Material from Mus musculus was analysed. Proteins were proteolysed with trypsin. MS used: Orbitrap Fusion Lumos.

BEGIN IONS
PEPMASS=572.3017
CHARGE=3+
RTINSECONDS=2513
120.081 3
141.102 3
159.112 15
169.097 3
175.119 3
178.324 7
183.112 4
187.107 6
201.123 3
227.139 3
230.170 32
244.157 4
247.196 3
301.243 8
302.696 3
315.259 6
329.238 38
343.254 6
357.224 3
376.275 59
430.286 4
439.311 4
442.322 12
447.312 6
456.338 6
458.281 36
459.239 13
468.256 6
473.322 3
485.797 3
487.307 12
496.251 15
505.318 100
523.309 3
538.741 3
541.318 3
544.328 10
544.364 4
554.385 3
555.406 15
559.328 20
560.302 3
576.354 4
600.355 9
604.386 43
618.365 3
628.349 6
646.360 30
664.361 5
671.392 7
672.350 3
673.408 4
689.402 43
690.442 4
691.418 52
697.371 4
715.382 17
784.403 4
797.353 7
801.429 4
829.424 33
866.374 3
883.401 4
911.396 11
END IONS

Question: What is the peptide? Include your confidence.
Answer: [TMT6plex]-VETSC[Trioxidation]NLSVEK[TMT6plex] [0.90]

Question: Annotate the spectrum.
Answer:
m/z 159.112: SV-CO internal
m/z 169.097: SV-H2O internal
m/z 183.112: LS-H2O internal
m/z 187.107: SV internal
m/z 201.123: LS internal
m/z 230.170: tag ion
m/z 244.157: y2-H2O++
m/z 301.243: a1+
m/z 302.696: y3++
m/z 329.238: b1+
m/z 376.275: y1+
m/z 430.286: a2+
m/z 458.281: b2+
m/z 487.307: y2-H2O+
m/z 505.318: y2+
m/z 541.318: b3-H2O+
m/z 559.328: b3+
m/z 604.386: y3+
m/z 618.365: a4+
m/z 628.349: b4-H2O+
m/z 646.360: b4+
m/z 673.408: y4-H2O+
m/z 691.418: y4+
m/z 797.353: b5+
m/z 883.401: a6+
m/z 911.396: b6+

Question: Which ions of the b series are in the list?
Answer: b1, b2, b3, b4, b5 and b6.

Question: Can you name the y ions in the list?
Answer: y1, y2, y3 and y4.

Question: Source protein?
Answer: Titin (Ttn, A2ASS6), residues 2528 to 2538.

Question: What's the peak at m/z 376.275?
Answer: What appears at m/z 376.275 is y1+, namely the last residue (K), charge 1+.